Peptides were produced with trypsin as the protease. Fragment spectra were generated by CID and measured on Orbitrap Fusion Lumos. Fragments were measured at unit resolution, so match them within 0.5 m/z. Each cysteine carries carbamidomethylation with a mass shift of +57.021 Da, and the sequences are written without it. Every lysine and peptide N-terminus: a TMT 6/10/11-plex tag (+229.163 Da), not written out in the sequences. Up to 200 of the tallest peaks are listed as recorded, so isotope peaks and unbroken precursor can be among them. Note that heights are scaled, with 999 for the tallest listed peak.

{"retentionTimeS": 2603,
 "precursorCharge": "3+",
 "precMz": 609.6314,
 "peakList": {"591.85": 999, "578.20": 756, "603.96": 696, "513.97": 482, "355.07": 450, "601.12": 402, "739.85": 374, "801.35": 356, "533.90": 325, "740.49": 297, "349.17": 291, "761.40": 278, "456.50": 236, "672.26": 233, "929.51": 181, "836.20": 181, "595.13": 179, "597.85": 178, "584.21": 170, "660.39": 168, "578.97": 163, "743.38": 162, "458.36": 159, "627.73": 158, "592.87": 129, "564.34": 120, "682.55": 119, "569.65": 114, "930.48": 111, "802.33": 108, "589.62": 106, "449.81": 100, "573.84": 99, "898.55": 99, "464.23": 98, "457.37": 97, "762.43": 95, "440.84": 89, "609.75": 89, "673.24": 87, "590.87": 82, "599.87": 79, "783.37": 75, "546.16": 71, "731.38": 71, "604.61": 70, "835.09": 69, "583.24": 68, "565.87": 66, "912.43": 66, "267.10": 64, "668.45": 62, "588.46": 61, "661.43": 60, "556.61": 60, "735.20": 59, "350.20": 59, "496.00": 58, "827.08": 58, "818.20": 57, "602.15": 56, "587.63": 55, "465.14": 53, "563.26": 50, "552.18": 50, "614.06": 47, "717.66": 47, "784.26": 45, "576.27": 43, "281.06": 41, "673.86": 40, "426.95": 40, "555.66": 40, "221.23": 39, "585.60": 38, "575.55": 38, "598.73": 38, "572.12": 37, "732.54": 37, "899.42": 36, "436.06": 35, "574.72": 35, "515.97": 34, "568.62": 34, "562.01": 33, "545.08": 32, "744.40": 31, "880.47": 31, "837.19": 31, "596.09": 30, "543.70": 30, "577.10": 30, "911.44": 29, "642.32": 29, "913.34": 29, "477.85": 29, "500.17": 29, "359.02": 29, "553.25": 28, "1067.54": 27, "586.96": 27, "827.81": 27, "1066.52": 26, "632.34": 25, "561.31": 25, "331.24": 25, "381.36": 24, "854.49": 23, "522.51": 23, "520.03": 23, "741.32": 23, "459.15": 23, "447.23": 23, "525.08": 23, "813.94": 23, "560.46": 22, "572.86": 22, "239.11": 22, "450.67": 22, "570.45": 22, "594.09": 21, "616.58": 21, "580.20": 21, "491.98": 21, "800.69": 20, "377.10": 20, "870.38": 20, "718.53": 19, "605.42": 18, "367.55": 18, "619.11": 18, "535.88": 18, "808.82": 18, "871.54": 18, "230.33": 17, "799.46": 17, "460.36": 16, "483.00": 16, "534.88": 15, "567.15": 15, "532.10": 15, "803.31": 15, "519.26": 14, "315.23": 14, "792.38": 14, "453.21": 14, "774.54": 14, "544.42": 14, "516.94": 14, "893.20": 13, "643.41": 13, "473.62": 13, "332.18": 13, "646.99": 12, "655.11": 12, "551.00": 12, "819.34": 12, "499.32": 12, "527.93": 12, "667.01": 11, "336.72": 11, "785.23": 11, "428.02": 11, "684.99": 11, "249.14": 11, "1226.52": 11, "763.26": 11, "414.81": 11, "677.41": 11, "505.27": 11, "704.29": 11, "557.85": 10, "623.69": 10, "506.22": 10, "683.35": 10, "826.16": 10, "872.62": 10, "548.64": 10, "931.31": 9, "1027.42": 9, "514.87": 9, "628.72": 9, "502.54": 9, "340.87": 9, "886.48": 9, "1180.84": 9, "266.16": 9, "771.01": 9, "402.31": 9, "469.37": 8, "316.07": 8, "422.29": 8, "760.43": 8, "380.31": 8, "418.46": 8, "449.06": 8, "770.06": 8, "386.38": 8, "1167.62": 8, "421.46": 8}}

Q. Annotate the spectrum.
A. 349.17 (y3), 464.23 (y4), 601.12 (y5), 672.26 (y6), 801.35 (y7), 929.51 (y8), 1066.52 (y9), 533.90 (y9²⁺), 561.31 (b3), 660.39 (b4), 761.40 (b5), 898.55 (b6), 449.81 (b6²⁺), 513.97 (b7²⁺), 578.20 (b8²⁺), 682.55 (b10²⁺), 739.85 (b11²⁺), 583.24 (y5-H2O), 642.32 (b4-H2O), 743.38 (b5-H2O), 880.47 (b6-H2O), 584.21 (y10²⁺ or y5-NH3), 603.96 (precursor-H2O³⁺), 350.20 (y3 13C), 602.15 (y5 13C), 643.41 (b4-H2O 13C), 661.43 (b4 13C), 673.24 (y6 13C), 744.40 (b5-H2O 13C), 762.43 (b5 13C), 802.33 (y7 13C), 899.42 (b6 13C), 930.48 (y8 13C)

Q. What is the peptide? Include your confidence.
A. ETTVTHQEAHDSSR
Confidence in the match: very strong

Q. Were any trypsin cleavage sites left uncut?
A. Missed cleavages: none.

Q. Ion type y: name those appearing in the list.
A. y3, y4, y5, y6, y7, y8 and y9.

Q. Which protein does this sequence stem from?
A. HCLS1-associated protein X-1 (Hax1, Q7TSE9), residues 236 to 249.

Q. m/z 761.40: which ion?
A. For m/z 761.40, the assignment is b5: the first 5 residues (ETTVT), charge 1+.